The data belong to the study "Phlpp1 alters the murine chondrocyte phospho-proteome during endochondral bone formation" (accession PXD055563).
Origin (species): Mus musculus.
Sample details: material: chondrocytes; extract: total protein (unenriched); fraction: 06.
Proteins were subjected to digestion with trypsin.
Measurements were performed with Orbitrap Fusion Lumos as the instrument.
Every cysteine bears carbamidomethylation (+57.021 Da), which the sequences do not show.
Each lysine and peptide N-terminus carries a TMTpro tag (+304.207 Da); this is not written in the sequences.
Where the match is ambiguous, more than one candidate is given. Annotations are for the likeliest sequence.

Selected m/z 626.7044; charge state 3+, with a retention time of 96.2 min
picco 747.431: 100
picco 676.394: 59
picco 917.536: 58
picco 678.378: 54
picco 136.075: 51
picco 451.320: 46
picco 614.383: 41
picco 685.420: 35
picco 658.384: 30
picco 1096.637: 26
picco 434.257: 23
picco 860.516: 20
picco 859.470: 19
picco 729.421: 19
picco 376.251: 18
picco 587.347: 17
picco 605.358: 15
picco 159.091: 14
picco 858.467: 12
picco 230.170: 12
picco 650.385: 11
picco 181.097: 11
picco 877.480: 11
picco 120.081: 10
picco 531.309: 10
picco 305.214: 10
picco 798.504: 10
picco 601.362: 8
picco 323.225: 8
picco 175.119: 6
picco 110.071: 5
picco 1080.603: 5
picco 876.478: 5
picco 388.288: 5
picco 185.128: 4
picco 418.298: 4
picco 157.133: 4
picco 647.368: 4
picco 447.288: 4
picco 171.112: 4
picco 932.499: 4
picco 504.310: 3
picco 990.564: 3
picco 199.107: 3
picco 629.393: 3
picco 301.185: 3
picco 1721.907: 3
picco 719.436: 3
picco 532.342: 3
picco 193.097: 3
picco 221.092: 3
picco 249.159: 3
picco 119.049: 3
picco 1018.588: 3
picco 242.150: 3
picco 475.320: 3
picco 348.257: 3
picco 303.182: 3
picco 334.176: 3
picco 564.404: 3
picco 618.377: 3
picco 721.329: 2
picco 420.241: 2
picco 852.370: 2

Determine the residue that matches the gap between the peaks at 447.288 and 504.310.
Measured gap 57.022 versus residue mass 57.021: a match to glycine (G).

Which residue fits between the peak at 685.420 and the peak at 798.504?
Between the peaks lies a gap of 113.084, matching leucine or isoleucine (L/I), for which the residue mass is 113.084.

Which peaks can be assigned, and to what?
b6 = 747.431, b5 = 676.394, b8 = 917.536, imm(Y) = 136.075, y1 = 451.320, y2 = 614.383, y3 = 685.420, b5-H2O = 658.384, b7 = 860.516, b6-H2O = 729.421, b1 = 376.251, b4-H2O = 587.347, b4 = 605.358, tag ion = 305.214, y4 = 798.504, b9 = 1080.603, int(AL) = 185.128, int(AL-CO) = 157.133, b2 = 447.288, int(LG) = 171.112, b3 = 504.310, a6 = 719.436, int(GY-CO) = 193.097, int(GY) = 221.092, y6 = 1018.588, int(ALG) = 242.150, a1 = 348.257, int(LGY) = 334.176

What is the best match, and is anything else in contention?
AAGTAALGYLAYK, 0.99

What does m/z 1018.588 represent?
m/z 1018.588 represents y6, namely the last 6 residues (GYLAYK), charge 1+.

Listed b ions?
b1, b2, b3, b4, b5, b6, b7, b8 and b9.

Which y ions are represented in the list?
y1, y2, y3, y4 and y6.

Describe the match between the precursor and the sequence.
The mass error is +0.3 ppm, as the calculated m/z is 626.7042.